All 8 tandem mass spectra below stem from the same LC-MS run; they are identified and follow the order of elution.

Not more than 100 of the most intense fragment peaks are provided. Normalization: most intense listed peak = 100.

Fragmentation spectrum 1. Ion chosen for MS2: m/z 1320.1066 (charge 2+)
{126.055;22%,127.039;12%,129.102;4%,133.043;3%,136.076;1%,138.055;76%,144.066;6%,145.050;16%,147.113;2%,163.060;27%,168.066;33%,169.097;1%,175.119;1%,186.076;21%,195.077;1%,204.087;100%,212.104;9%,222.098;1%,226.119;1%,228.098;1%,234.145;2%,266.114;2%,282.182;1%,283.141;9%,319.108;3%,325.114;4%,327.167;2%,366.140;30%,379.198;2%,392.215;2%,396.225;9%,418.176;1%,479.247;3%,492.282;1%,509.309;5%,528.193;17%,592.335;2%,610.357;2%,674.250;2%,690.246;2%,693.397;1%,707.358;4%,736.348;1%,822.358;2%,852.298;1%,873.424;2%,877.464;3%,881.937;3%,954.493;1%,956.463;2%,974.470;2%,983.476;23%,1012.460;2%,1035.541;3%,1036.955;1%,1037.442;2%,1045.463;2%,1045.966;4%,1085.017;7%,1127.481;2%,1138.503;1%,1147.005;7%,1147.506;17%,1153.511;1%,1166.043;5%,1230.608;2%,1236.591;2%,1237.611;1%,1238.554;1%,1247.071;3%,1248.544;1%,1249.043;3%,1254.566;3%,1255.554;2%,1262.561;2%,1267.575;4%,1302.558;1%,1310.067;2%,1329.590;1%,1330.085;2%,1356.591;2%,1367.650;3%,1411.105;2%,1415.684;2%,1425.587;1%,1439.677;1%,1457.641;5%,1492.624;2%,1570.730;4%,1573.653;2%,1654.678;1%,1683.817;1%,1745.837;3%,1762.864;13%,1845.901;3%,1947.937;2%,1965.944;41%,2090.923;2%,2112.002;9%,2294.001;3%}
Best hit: NPAIITTQDFENASNK, glycosylated (about 876 Da of glycan, composition uncertain)
ID confidence: probable
Observed mass: 2638.199 Da
Labelled peaks:
y1-H2O: 129.102
ox HexNAc fragment: 138.055
ox HexNAc fragment: 144.066
y1: 147.113
ox HexNAc-2H2O: 168.066
PA internal: 169.097
ox HexNAc-H2O: 186.076
b2-NH3: 195.077
ox HexNAc: 204.087
b2: 212.104
b3-NH3: 266.114
PAI internal: 282.182
b3: 283.141
ox HexHexNAc: 366.140
b4-NH3: 379.198
b4: 396.225
b5-NH3: 492.282
b5: 509.309
ox Hex2HexNAc: 528.193
b6: 610.357
b7-H2O: 693.397
Y0++: 881.937
b9: 954.493
Y1++: 983.476
Y2++: 1085.017
y10: 1153.511
Y3++: 1166.043
b11: 1230.608
Y4++: 1247.071
y11: 1254.566
y12: 1367.650
b13: 1415.684
Y0: 1762.864
Y1: 1965.944
Y1+Fuc: 2112.002

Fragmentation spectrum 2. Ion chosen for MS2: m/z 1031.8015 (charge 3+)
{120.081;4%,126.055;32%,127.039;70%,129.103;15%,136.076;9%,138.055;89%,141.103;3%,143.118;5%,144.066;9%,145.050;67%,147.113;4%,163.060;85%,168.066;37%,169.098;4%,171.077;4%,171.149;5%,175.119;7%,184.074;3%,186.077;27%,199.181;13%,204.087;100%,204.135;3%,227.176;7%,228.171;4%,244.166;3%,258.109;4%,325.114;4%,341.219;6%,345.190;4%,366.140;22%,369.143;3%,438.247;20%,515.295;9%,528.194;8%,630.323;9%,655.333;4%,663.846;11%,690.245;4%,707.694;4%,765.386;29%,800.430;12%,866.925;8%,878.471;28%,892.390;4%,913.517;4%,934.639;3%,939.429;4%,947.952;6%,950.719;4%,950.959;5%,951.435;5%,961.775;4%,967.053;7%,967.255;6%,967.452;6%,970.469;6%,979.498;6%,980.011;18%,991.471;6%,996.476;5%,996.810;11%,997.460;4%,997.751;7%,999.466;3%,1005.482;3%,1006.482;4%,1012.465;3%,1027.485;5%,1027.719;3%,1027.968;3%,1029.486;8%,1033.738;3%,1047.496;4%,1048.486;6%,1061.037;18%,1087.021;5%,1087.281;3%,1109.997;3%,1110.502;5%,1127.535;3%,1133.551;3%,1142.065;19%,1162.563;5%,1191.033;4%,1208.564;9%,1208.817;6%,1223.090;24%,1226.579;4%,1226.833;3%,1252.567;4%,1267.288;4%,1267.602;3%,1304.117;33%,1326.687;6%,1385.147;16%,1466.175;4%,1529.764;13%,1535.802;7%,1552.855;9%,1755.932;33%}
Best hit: LLPAFN[Glycan:HexNAc2Hex7]TSTGIPHGK
ID confidence: probable
Elemental formula: C129H209N21O65
Protein: alpha-1,2-Mannosidase (A0A8R1WMD7)
Observed mass: 3092.383 Da
Labelled peaks:
imm(F): 120.081
y1-H2O: 129.103
ox HexNAc fragment: 138.055
PA-CO internal: 141.103
ox HexNAc fragment: 144.066
y1: 147.113
ox HexNAc-2H2O: 168.066
PA internal: 169.098
ox HexNAc-H2O: 186.077
a2: 199.181
ox HexNAc: 204.087
y2: 204.135
b2: 227.176
ox HexHexNAc: 366.140
y4: 438.247
ox Hex2HexNAc: 528.194
y13-NH3++: 655.333
y13++: 663.846
Y3+++: 707.694
Y1++: 878.471
Y2++: 980.011
Y3++: 1061.037
Y4++: 1142.065
Y5++: 1223.090
y13: 1326.687
Y0: 1552.855
Y1: 1755.932

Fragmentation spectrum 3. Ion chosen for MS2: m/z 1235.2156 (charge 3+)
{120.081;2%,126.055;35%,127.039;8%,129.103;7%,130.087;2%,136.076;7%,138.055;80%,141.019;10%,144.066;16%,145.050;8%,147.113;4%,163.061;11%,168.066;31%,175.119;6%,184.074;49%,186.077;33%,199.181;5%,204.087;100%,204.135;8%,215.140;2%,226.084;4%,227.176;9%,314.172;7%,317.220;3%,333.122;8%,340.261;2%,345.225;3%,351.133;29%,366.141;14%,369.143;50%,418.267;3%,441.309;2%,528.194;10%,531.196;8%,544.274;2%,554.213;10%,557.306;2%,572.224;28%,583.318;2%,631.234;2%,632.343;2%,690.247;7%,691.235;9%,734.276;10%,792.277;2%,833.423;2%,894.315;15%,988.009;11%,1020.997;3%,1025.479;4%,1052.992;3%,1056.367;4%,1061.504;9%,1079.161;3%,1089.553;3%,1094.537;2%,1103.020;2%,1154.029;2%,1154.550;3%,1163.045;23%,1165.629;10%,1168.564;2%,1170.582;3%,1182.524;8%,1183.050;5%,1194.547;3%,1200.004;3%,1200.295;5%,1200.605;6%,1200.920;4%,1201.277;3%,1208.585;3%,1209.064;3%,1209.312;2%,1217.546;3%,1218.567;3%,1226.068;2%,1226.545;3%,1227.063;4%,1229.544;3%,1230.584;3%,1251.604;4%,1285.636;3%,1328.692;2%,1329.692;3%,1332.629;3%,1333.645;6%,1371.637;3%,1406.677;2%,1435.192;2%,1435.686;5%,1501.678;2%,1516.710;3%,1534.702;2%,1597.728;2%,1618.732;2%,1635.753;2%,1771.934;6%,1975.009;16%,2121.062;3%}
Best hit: LLITYYNSNSN[Glycan:HexNAc4Hex6Fuc1]ATLGK at M+1
ID confidence: probable
Elemental formula: C153H248N24O80
Protein: Cubilin (A0A8R2R269)
Observed mass: 3702.625 Da (M+1 peak)
Labelled peaks:
y1-H2O: 129.103
y1-NH3: 130.087
imm(Y): 136.076
ox HexNAc fragment: 138.055
ox HexNAc fragment: 144.066
y1: 147.113
ox HexNAc-2H2O: 168.066
ox HexNAc-H2O: 186.077
a2: 199.181
ox HexNAc: 204.087
y2: 204.135
IT internal: 215.140
b2: 227.176
y3: 317.220
b3: 340.261
ox HexHexNAc: 366.141
y4: 418.267
b4: 441.309
ox Hex2HexNAc: 528.194
Y1++: 988.009
Y2++: 1089.553
y11: 1168.564
Y3++: 1170.582
Y4++: 1251.604
Y5++: 1332.629
Y0: 1771.934
Y1: 1975.009
Y1+Fuc: 2121.062

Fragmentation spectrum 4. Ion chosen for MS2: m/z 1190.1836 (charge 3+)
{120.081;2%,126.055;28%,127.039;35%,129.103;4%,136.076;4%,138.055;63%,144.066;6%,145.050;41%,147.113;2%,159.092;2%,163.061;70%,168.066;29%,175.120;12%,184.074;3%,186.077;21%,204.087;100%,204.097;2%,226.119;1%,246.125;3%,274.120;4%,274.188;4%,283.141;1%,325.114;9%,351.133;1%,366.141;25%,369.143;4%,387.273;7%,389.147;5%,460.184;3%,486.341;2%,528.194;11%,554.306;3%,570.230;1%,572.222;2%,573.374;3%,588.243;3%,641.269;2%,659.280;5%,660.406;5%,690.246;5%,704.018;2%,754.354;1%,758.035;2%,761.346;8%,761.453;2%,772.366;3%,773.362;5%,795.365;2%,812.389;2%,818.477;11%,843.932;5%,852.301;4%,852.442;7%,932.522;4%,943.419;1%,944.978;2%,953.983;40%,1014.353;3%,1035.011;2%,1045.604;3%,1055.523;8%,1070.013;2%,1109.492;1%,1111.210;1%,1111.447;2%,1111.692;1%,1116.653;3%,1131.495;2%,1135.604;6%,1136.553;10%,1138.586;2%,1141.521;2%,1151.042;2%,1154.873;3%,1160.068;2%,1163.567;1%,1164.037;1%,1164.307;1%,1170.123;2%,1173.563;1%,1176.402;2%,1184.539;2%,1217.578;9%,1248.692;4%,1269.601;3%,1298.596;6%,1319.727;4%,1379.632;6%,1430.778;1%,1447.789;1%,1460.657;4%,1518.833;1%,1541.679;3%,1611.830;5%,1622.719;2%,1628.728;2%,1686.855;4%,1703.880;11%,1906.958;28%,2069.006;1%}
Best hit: SWDAQALNGTSSVLVR, glycosylated (about 1865 Da of glycan, composition uncertain)
ID confidence: probable
Observed mass: 3567.529 Da
Labelled peaks:
ox HexNAc fragment: 138.055
ox HexNAc fragment: 144.066
imm(W): 159.092
ox HexNAc-2H2O: 168.066
y1: 175.120
ox HexNAc-H2O: 186.077
ox HexNAc: 204.087
a2: 246.125
b2: 274.120
y2: 274.188
ox HexHexNAc: 366.141
y3: 387.273
b3: 389.147
b4: 460.184
y4: 486.341
ox Hex2HexNAc: 528.194
b5-H2O: 570.230
y5: 573.374
b5: 588.243
b6-H2O: 641.269
b6: 659.280
y6: 660.406
Y2+++: 704.018
b7-H2O: 754.354
Y3+++: 758.035
y7: 761.453
b7: 772.366
y8: 818.477
Y0++: 852.442
y9: 932.522
Y1++: 953.983
y10: 1045.604
Y2++: 1055.523
Y3++: 1136.553
Y4++: 1217.578
Y5++: 1298.596
y14: 1430.778
Y0: 1703.880
Y1: 1906.958

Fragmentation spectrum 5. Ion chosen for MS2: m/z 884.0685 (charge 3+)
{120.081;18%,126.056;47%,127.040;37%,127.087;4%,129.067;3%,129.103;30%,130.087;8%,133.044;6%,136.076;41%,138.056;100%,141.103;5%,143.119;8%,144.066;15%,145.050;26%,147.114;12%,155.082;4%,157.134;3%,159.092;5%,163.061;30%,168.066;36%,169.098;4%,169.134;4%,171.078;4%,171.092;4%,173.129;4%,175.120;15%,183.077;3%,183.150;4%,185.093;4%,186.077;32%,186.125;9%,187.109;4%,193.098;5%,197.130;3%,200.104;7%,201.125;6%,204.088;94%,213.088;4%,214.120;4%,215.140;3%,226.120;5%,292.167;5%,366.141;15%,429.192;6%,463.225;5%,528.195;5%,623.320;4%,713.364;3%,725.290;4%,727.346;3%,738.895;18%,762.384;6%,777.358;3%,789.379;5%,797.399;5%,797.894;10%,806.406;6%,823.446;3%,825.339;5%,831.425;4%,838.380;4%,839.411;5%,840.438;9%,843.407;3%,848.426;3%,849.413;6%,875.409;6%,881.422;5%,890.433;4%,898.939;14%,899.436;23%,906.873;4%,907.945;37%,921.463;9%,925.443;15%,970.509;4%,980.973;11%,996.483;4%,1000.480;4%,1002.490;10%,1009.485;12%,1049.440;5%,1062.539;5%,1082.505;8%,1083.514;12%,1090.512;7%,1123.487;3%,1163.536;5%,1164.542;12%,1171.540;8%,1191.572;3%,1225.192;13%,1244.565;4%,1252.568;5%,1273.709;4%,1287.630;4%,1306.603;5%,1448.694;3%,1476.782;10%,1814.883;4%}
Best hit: QYHVNFTVFEATR carrying about 1038 Da of N-glycan of unsettled composition
ID confidence: probable
Observed mass: 2649.184 Da
Labelled peaks:
imm(F): 120.081
imm(Y): 136.076
ox HexNAc fragment: 138.056
ox HexNAc fragment: 144.066
ox HexNAc-2H2O: 168.066
TV-CO internal: 173.129
y1: 175.120
ox HexNAc-H2O: 186.077
VN-CO internal: 186.125
TV internal: 201.125
ox HexNAc: 204.088
VN internal: 214.120
ox HexHexNAc: 366.141
b3: 429.192
ox Hex2HexNAc: 528.195
y5: 623.320
Y3+++: 727.346
b6: 789.379
y7-NH3: 806.406
y7: 823.446
b7: 890.433
Y1++: 907.945
y8: 970.509
Y1+Fuc++: 980.973
Y2++: 1009.485
Y2+Fuc++: 1082.505
Y3++: 1090.512
Y4++: 1171.540
Y5++: 1252.568
Y1: 1814.883

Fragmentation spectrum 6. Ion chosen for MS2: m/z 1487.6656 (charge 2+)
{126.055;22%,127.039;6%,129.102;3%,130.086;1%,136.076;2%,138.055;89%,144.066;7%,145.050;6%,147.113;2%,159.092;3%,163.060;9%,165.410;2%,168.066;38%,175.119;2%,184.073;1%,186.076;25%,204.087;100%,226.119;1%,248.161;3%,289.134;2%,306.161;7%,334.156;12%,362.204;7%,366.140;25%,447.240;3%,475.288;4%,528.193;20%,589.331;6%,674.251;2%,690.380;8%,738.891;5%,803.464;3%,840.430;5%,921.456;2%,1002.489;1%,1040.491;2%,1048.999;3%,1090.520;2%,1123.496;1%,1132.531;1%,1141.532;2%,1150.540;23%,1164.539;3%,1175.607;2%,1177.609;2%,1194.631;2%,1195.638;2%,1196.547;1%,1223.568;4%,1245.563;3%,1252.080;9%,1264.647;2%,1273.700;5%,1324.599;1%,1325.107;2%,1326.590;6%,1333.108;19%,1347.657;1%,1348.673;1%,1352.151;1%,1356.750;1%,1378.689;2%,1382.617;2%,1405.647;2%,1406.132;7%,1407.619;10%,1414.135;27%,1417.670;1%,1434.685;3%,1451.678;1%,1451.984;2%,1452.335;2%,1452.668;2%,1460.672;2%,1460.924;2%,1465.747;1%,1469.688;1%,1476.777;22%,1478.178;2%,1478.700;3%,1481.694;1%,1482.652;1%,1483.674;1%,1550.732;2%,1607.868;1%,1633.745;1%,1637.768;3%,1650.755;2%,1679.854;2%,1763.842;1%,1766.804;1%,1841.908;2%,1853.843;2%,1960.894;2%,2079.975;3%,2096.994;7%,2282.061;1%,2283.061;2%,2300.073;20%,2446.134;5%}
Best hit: WFISESGDNSGN[Glycan:HexNAc2Hex2Fuc1]LTNLNTK at M+1
ID confidence: probable
Elemental formula: C124H193N27O57
Protein: Trehalase (P32358)
Observed mass: 2973.317 Da (M+1 peak)
Labelled peaks:
y1-H2O: 129.102
y1-NH3: 130.086
ox HexNAc fragment: 138.055
ox HexNAc fragment: 144.066
y1: 147.113
imm(W): 159.092
ox HexNAc-2H2O: 168.066
ox HexNAc-H2O: 186.076
ox HexNAc: 204.087
y2: 248.161
a2: 306.161
b2: 334.156
y3: 362.204
ox HexHexNAc: 366.140
b3: 447.240
y4: 475.288
ox Hex2HexNAc: 528.193
y5: 589.331
y6: 690.380
y7: 803.464
Y0++: 1048.999
Y1++: 1150.540
y11: 1175.607
Y1+Fuc++: 1223.568
Y2++: 1252.080
Y2+Fuc++: 1325.107
Y3++: 1333.108
y13: 1347.657
b13: 1407.619
Y4++: 1414.135
y14-NH3: 1417.670
y14: 1434.685
y16-NH3: 1633.745
y16: 1650.755
y17: 1763.842
Y0: 2096.994
Y1: 2300.073
Y1+Fuc: 2446.134

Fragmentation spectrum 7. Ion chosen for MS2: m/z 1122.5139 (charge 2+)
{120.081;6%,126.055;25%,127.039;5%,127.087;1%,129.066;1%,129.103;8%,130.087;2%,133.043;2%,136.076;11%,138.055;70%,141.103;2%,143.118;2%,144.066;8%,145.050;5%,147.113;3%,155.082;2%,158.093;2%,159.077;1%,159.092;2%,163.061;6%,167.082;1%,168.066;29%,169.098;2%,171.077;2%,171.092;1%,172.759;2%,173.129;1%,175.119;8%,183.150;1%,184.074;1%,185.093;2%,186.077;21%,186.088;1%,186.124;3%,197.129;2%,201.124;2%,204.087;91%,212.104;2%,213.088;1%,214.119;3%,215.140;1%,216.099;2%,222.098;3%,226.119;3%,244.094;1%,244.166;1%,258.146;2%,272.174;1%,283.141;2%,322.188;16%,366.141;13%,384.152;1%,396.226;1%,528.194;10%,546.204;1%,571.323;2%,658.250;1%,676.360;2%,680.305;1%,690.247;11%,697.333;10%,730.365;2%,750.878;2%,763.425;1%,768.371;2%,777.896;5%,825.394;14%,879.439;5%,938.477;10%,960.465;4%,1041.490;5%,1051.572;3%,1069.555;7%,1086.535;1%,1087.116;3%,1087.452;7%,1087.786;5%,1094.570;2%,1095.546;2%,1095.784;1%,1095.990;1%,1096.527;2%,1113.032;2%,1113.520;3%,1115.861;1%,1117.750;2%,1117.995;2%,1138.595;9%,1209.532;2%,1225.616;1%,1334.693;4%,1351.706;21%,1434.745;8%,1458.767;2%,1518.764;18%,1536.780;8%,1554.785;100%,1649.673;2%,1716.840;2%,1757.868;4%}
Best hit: N[Glycan:HexNAc2Hex3]VSIIGAPYDFR
ID confidence: probable
Elemental formula: C96H150N18O43
Protein: Group XV phospholipase A2 (A0A8R2AI49)
Observed mass: 2243.013 Da
Labelled peaks:
imm(F): 120.081
GA internal: 129.066
imm(Y): 136.076
ox HexNAc fragment: 138.055
AP-CO internal: 141.103
ox HexNAc fragment: 144.066
y1-NH3: 158.093
ox HexNAc-2H2O: 168.066
AP internal: 169.098
SI-CO internal: 173.129
y1: 175.119
ox HexNAc-H2O: 186.077
a2: 186.124
SI internal: 201.124
ox HexNAc: 204.087
b2: 214.119
GAP internal: 226.119
b3-H2O: 283.141
y2: 322.188
ox HexHexNAc: 366.141
b4-H2O: 396.226
ox Hex2HexNAc: 528.194
Y0++: 676.360
y5-NH3: 680.305
y5: 697.333
y6: 768.371
Y1++: 777.896
y7: 825.394
Y2++: 879.439
y8: 938.477
Y3++: 960.465
Y4++: 1041.490
y10: 1138.595
Y0: 1351.706
Y1: 1554.785
Y2: 1757.868

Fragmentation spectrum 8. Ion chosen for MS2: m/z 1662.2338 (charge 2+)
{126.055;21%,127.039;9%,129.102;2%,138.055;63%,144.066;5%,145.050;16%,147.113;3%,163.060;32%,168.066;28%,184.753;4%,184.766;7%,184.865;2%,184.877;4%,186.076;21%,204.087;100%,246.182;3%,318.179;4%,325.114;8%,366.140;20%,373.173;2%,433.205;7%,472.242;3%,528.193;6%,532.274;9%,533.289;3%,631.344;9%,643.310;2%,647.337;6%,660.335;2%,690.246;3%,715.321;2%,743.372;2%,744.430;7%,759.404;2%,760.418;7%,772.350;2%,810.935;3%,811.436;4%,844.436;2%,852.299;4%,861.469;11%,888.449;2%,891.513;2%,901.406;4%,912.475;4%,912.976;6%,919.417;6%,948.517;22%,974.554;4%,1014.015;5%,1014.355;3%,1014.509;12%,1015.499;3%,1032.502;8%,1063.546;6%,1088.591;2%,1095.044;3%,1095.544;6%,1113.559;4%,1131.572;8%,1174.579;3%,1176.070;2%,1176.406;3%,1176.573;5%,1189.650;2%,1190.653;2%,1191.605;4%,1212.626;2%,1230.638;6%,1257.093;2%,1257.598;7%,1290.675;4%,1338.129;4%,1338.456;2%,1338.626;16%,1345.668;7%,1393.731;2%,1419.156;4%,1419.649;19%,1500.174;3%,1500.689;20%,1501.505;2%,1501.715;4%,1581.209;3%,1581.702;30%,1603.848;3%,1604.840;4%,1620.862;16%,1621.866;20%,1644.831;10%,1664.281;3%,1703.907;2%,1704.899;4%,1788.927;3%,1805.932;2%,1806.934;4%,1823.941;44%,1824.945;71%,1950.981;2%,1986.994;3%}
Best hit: GGLGFTN[Glycan:HexNAc2Hex8]LTLNSAEVK
ID confidence: probable
Elemental formula: C135H223N21O74
Protein: UDP-glucuronosyltransferase (UGT39B1, G9LPT8)
Observed mass: 3322.453 Da
Labelled peaks:
y1-H2O: 129.102
ox HexNAc fragment: 138.055
ox HexNAc fragment: 144.066
y1: 147.113
ox HexNAc-2H2O: 168.066
ox HexNAc-H2O: 186.076
ox HexNAc: 204.087
y2: 246.182
ox HexHexNAc: 366.140
ox Hex2HexNAc: 528.193
y5: 533.289
y6: 647.337
b8-NH3: 743.372
y7: 760.418
Y0++: 810.935
Y0++ isotope: 811.436
y8: 861.469
Y1++: 912.475
Y1++ isotope: 912.976
y9: 974.554
Y2++: 1014.015
Y3++: 1095.044
Y3++ isotope: 1095.544
Y4++: 1176.070
Y4++ isotope: 1176.573
y11: 1189.650
y11 isotope: 1190.653
Y5++: 1257.093
y13: 1393.731
Y0: 1620.862
Y0 isotope: 1621.866
Y1: 1823.941
Y1 isotope: 1824.945

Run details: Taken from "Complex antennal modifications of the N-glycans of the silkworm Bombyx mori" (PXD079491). The sample is from Bombyx mori. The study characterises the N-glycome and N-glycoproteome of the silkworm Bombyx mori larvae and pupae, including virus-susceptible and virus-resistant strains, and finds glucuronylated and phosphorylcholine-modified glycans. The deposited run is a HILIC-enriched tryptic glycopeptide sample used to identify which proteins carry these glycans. Sample conditions: extract: HILIC glycopeptide enrichment, trypsin in-solution digest. The peptides result from digestion with trypsin. Fragmentation by HCD; spectra measured on Q Exactive HF.